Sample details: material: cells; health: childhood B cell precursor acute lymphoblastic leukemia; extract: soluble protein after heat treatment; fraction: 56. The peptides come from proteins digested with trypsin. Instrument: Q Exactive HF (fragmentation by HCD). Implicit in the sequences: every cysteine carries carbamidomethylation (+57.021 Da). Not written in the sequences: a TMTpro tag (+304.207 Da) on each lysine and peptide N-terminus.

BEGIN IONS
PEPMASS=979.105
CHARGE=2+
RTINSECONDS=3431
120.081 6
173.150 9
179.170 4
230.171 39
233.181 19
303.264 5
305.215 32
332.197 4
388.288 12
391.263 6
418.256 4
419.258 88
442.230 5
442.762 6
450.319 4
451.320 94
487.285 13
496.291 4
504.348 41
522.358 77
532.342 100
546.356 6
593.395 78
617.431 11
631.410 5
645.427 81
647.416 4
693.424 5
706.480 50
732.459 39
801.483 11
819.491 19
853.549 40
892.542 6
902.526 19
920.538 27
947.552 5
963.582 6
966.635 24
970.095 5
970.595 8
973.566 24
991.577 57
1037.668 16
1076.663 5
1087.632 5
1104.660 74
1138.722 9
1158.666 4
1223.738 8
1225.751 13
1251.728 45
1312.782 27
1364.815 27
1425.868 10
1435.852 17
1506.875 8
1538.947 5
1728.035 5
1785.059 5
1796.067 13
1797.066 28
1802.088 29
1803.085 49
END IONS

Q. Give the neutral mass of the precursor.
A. Take the m/z, subtract 1.00728, multiply what remains by 2, and you get 1956.195 Da.

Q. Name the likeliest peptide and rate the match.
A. NIISSTALFLAAK
Confidence in the match: 0.99

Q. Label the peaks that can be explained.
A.
451.320 → y1
522.358 → y2
593.395 → y3
706.480 → y4
853.549 → y5
966.635 → y6
1037.668 → y7
1138.722 → y8
1225.751 → y9
1312.782 → y10
1425.868 → y11
1538.947 → y12
419.258 → b1
532.342 → b2
645.427 → b3
732.459 → b4
819.491 → b5
920.538 → b6
991.577 → b7
1104.660 → b8
1251.728 → b9
1364.815 → b10
1435.852 → b11
1506.875 → b12
801.483 → b5-H2O
902.526 → b6-H2O
973.566 → b7-H2O
1087.632 → b8-NH3
391.263 → a1
504.348 → a2
617.431 → a3
892.542 → a6
963.582 → a7
1076.663 → a8
1223.738 → a9
970.095 → prec-H2O 2+
970.595 → prec-NH3 2+
332.197 → ALF internal
120.081 → imm(F)
305.215 → cleaved tag

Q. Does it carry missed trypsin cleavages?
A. None were missed.

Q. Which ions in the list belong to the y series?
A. y1, y2, y3, y4, y5, y6, y7, y8, y9, y10, y11 and y12.

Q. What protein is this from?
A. Cyclin-T2 (CCNT2, O60583), residues 80 to 92.